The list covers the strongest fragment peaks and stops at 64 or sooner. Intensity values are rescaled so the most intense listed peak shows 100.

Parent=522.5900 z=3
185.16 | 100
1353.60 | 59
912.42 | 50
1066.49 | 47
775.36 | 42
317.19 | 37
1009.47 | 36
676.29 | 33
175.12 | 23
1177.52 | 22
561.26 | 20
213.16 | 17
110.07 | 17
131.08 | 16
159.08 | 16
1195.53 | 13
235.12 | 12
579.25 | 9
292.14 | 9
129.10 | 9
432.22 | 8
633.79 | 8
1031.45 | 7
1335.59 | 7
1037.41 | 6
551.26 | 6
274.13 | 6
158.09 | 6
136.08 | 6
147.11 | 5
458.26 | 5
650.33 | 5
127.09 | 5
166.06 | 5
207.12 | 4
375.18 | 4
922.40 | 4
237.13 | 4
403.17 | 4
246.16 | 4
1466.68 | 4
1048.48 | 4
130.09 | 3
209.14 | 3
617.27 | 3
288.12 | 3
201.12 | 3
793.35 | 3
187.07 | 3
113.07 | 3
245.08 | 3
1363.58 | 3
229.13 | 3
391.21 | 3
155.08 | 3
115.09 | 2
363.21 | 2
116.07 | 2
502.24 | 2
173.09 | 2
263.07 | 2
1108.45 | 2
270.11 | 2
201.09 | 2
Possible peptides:
* VISAEGPHVDEDAAR [99%]
Modified residues: none
Calculated monoisotopic mass: 1564.7481 Da
Cleavages seen: 14 of 14
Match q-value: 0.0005
Neutral mass: 1564.748 Da
Stretches of unproven order: none
Fragment matches: 110.07 = imm(H); 127.09 = internal GP-28; 131.08 = internal SA-28; 155.08 = internal GP; 158.09 = y1-17; 159.08 = internal SA; 173.09 = internal AE-28; 175.12 = y1; 185.16 = a2; 187.07 = internal EG; 201.09 = internal AE; 201.12 = internal IS; 207.12 = internal PH-28; 209.14 = internal HV-28; 213.16 = b2; 229.13 = y2-17; 235.12 = internal PH; 237.13 = internal HV; 245.08 = internal DE; 246.16 = y2; 270.11 = internal SAE-18; 288.12 = internal SAE; 292.14 = internal GPH; 317.19 = y3; 391.21 = internal GPHV; 432.22 = y4; 561.26 = y5; 633.79 = y12^2; 676.29 = y6; 775.36 = y7; 912.42 = y8; 1009.47 = y9; 1048.48 = y10-18; 1066.49 = y10; 1177.52 = y11-18; 1195.53 = y11; 1335.59 = y13-18; 1353.60 = y13; 1466.68 = y14

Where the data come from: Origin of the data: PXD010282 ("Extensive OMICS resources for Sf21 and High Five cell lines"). The study's record names Spodoptera frugiperda and Trichoplusia ni. Experimental condition: strain: Sf21; material: cells; extract: tryptic peptides, high pH reversed-phase prefractionated; method: MaxQuant Andromeda peak list, HCD FTMS. Proteolysis: trypsin. Fragments with a clear isotope pattern were recalculated as singly charged ions.